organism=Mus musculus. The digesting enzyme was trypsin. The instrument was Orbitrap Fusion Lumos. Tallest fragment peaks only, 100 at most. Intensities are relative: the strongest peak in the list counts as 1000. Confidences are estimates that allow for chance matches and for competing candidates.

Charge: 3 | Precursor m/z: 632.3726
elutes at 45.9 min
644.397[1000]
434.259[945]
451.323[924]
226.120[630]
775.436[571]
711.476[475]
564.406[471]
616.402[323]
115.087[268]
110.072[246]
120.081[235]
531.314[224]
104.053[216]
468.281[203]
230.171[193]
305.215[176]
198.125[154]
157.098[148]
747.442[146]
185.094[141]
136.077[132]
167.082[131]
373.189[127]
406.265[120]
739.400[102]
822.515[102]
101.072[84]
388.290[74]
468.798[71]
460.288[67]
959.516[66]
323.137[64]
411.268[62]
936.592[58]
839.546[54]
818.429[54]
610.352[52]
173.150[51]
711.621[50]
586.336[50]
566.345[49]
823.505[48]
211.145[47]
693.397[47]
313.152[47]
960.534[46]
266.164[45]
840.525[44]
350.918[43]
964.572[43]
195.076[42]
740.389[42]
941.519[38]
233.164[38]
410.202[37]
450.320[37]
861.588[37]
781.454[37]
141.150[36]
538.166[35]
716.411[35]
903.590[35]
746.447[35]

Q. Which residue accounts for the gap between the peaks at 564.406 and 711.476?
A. The gap comes to 147.070. The residue that fits is phenylalanine (F), residue mass 147.068.

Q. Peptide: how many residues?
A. 11 residues in total.

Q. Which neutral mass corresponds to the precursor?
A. 1894.096 Da, obtained as 3 × (m/z − 1.00728).

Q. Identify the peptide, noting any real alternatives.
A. [TMTpro]-EPLMPSPQFIK[TMTpro]
ID confidence: very strong

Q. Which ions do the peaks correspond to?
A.
101.072  imm. Q
104.053  imm. M
120.081  imm. F
157.098  int PS-CO
167.082  int PS-H2O
185.094  int PS
198.125  int PQ-CO
211.145  int PL
226.120  int PQ
305.215  cleaved tag
313.152  int SPQ
373.189  int PQF
406.265  a1
434.259  b1
451.323  y1
460.288  y5-NH3++
468.798  y5++
531.314  b2
564.406  y2
616.402  a3
644.397  b3
711.476  y3
747.442  a4
775.436  b4
822.515  y4-NH3
936.592  y5
941.519  b6-H2O
959.516  b6

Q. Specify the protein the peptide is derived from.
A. Mitochondrial import receptor subunit TOM70 (Tomm70, Q9CZW5), residues 251 to 261 (not unique: other genes encoding it, 1).

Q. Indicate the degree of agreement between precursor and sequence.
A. Theoretical m/z = 632.3701, thus error = +4.0 ppm.

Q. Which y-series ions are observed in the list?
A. y1, y2, y3 and y5.